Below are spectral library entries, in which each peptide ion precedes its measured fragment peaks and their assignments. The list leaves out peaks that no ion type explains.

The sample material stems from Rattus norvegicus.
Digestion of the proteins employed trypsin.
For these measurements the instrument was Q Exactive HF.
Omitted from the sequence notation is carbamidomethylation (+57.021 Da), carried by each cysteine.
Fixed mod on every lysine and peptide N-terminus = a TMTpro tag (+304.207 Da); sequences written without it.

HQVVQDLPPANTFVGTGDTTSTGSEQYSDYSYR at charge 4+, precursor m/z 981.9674
* 120.081	10 (immonium F)
* 136.076	5 (immonium Y)
* 175.119	6 (y1+)
* 244.093	2 (int(QD))
* 266.150	5 (int(PPA))
* 274.103	2 (int(TGD))
* 338.182	3 (y2+)
* 343.160	4 (int(VQD))
* 380.193	8 (int(PPAN))
* 425.214	9 (y3+)
* 442.273	9 (b1+)
* 481.241	7 (int(PPANT))
* 570.332	25 (b2+)
* 588.277	17 (y4+)
* 628.311	6 (int(PPANTF))
* 641.405	7 (a3+)
* 669.400	33 (b3+)
* 703.304	7 (y5+)
* 740.474	4 (a4+)
* 768.468	27 (b4+)
* 790.336	19 (y6+)
* 896.527	13 (b5+)
* 953.399	6 (y7+)
* 1011.554	100 (b6+)
* 1064.438	4 (y8-NH3+)
* 1096.644	13 (a7+)
* 1106.628	3 (b7-H2O+)
* 1124.638	82 (b7+)
* 1221.691	13 (b8+)
Assignment confidence: 0.99

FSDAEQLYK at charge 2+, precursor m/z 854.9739
* 120.081	57 (immonium F)
* 136.076	48 (immonium Y)
* 305.215	20 (whole tag)
* 451.320	100 (y1+)
* 725.378	13 (b4+)
* 982.480	39 (b6+)
* 984.562	20 (y5+)
* 1095.564	39 (b7+)
Assignment confidence: 0.95